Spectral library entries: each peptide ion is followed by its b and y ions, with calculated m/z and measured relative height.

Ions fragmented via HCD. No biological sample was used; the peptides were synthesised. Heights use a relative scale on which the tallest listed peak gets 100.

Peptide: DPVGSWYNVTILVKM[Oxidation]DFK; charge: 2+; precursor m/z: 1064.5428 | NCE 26
213.087:6.6 = b2
294.181:14.6 = y2
312.155:11.6 = b3
456.209:7.5 = b5
642.288:12.3 = b6
684.339:24.1 = y5
743.902:5.9 = y12²⁺
783.407:12.5 = y6
805.352:18.0 = b7
836.942:10.0 = y13²⁺
880.458:12.4 = y14²⁺
896.491:16.9 = y7
908.969:39.0 = y15²⁺
958.503:7.8 = y16²⁺
1007.029:100.0 = y17²⁺
1009.575:10.9 = y8
1018.463:15.2 = b9
1110.623:24.7 = y9
1209.691:13.1 = y10
1232.595:8.3 = b11
1323.734:15.0 = y11
1345.679:8.0 = b12
1486.797:24.3 = y12
1672.877:12.2 = y13
1816.930:10.8 = y15
1834.904:8.1 = b16

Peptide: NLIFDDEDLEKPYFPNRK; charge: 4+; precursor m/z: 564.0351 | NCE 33
147.113:13.6 = y1
228.134:57.3 = b2
257.658:11.2 = y4²⁺
331.193:6.5 = y5²⁺
341.218:32.3 = b3
417.257:4.3 = y3
431.243:4.2 = y10³⁺
461.251:24.7 = y7²⁺
514.310:68.6 = y4
525.298:17.1 = y8²⁺
589.285:7.2 = y14³⁺
589.819:14.2 = y9²⁺
638.307:13.0 = y15³⁺
646.362:25.0 = y10²⁺
661.378:20.1 = y5
676.002:3.0 = y16³⁺
703.875:37.4 = y11²⁺
713.697:2.6 = y17³⁺
768.396:31.0 = y12²⁺
824.441:11.5 = y6
825.910:56.6 = y13²⁺
883.423:100.0 = y14²⁺
921.494:98.2 = y7
956.957:54.2 = y15²⁺
1049.589:12.4 = y8
1178.632:6.1 = y9

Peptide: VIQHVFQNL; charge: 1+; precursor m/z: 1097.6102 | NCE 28
341.218:7.5 = b3
478.277:61.0 = b4
521.272:2.6 = y4
577.346:100.0 = b5
620.340:2.2 = y5
724.414:34.4 = b6
757.399:27.1 = y6
852.473:32.9 = b7
885.458:7.3 = y7
966.516:22.1 = b8
998.542:2.3 = y8

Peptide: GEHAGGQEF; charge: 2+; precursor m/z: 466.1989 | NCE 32
166.086:100.0 = y1
324.130:41.0 = b3
395.167:34.7 = b4
452.189:18.8 = b5
509.210:30.0 = b6
637.269:53.4 = b7
766.311:28.2 = b8

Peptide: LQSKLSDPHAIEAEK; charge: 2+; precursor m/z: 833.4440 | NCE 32
147.113:5.3 = y1
242.150:37.9 = b2
276.155:13.7 = y2
329.182:20.3 = b3
347.193:23.7 = y3
476.235:27.5 = y4
570.361:16.6 = b5
589.319:11.0 = y5
660.351:19.4 = b12²⁺
660.356:19.4 = y6
669.357:10.7 = y12²⁺
712.873:20.2 = y13²⁺
772.420:43.2 = b7
894.468:100.0 = y8
1077.569:10.5 = b10
1096.527:28.4 = y10
1209.611:18.9 = y11
1424.738:13.4 = y13

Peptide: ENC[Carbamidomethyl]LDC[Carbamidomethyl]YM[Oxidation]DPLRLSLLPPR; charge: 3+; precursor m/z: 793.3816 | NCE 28
175.119:1.5 = y1
244.093:5.8 = b2
369.224:9.9 = y3
404.123:12.2 = b3
476.309:3.7 = y8²⁺
482.309:3.9 = y4
517.208:1.8 = b4
532.851:0.7 = y9²⁺
581.377:38.2 = y10²⁺
595.393:4.8 = y5
632.234:1.7 = b5
638.890:13.2 = y11²⁺
682.425:5.2 = y6
712.408:17.7 = y12²⁺
793.940:47.7 = y13²⁺
795.509:3.1 = y7
873.955:42.2 = y14²⁺
931.469:100.0 = y15²⁺
988.011:35.5 = y16²⁺
1068.026:16.0 = y17²⁺

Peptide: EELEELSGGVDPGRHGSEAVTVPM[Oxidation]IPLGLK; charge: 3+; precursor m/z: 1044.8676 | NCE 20
259.092:5.7 = b2
372.177:7.2 = b3
442.767:4.9 = y8²⁺
501.219:9.5 = b4
527.355:15.8 = y5
743.346:12.2 = b6
803.379:11.7 = b15²⁺
830.378:7.4 = b7
884.527:40.1 = y8
944.421:6.2 = b9
983.596:5.8 = y9
988.043:100.0 = y19²⁺
1024.980:12.9 = b20²⁺
1043.489:8.3 = b10
1075.503:15.3 = b21²⁺
1084.643:20.7 = y10
1125.038:20.3 = b22²⁺
1152.112:15.2 = y23²⁺
1158.516:48.6 = b11
1183.712:5.8 = y11
1195.628:21.5 = y24²⁺
1303.624:9.5 = b25²⁺

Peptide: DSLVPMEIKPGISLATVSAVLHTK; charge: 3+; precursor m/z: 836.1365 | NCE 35
147.113:3.4 = y1
203.066:21.9 = b2
248.160:7.2 = y2
316.150:100.0 = b3
385.219:28.9 = y3
415.219:22.0 = b4
427.758:1.7 = y8²⁺
478.282:1.2 = y9²⁺
498.303:18.1 = y4
597.372:9.4 = y5
668.409:10.9 = y6
747.438:11.7 = y15²⁺
755.441:35.6 = y7
772.355:1.1 = b7
811.485:19.3 = y16²⁺
854.509:12.6 = y8
868.027:5.6 = y17²⁺
932.549:5.8 = y18²⁺
955.557:17.6 = y9
998.069:5.6 = y19²⁺
1026.594:13.5 = y10
1046.595:73.7 = y20²⁺
1096.130:3.8 = y21²⁺
1139.678:3.5 = y11
1226.710:10.2 = y12
1396.816:2.7 = y14
1493.869:26.8 = y15

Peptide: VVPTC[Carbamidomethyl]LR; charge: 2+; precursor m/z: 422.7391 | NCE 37
175.119:25.1 = y1
199.144:12.5 = b2
288.203:7.5 = y2
323.671:20.8 = y5²⁺
448.234:31.4 = y3
549.281:83.3 = y4
646.334:100.0 = y5

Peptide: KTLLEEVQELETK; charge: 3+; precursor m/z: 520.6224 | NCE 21
147.113:2.9 = y1
230.150:2.9 = b2
245.647:0.8 = y4²⁺
248.160:14.2 = y2
293.184:2.8 = b5²⁺
310.169:1.1 = y5²⁺
343.234:5.9 = b3
357.705:13.2 = b6²⁺
374.198:21.6 = y6²⁺
377.203:12.1 = y3
407.239:14.7 = b7²⁺
423.732:16.6 = y7²⁺
456.318:14.8 = b4
471.269:9.1 = b8²⁺
488.253:2.4 = y8²⁺
490.287:23.0 = y4
535.790:8.4 = b9²⁺
552.775:2.4 = y9²⁺
585.361:18.7 = b5
592.332:2.3 = b10²⁺
609.317:2.2 = y10²⁺
619.330:67.4 = y5
656.853:2.1 = b11²⁺
665.859:0.7 = y11²⁺
707.377:2.0 = b12²⁺
714.403:100.0 = b6
747.388:85.4 = y6
813.472:35.1 = b7
846.457:10.1 = y7
941.530:6.8 = b8
975.499:3.1 = y8
1070.573:5.1 = b9